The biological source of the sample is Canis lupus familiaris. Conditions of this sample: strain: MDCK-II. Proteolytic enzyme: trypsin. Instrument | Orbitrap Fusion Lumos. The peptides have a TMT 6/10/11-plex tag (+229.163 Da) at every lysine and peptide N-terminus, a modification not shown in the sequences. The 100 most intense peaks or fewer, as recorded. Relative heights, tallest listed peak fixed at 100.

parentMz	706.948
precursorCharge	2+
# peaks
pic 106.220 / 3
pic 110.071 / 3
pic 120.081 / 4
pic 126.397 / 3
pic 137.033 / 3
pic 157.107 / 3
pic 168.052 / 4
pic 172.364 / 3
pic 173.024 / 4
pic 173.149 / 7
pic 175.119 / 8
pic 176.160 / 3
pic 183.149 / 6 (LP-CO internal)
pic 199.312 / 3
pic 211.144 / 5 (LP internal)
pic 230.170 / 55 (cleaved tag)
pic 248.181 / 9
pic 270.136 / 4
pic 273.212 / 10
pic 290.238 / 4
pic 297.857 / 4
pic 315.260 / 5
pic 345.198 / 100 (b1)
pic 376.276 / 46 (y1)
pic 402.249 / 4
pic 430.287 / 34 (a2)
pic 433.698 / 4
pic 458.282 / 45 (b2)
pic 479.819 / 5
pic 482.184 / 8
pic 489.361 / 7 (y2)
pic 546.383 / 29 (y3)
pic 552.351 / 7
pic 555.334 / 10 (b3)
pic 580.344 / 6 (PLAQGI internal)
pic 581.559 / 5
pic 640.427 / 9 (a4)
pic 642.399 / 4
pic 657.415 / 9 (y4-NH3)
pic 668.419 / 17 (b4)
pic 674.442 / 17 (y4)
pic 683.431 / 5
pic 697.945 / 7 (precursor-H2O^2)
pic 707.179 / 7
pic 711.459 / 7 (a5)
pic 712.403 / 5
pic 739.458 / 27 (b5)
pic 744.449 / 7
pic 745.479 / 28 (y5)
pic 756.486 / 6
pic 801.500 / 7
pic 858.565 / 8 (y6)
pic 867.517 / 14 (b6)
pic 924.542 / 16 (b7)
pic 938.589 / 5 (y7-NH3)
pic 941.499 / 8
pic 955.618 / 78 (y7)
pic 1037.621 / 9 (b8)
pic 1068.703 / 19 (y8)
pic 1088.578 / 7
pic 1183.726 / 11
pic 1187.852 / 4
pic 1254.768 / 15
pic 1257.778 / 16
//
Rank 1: DLPLAQGIK [0.99]
PTMs: only the fixed ones | Molecular formula: C59[13C]8H115N13[15N]2O17 | Explained intensity: 73% | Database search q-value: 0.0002 | Organism: Canis lupus | Neutral mass: 1411.881 Da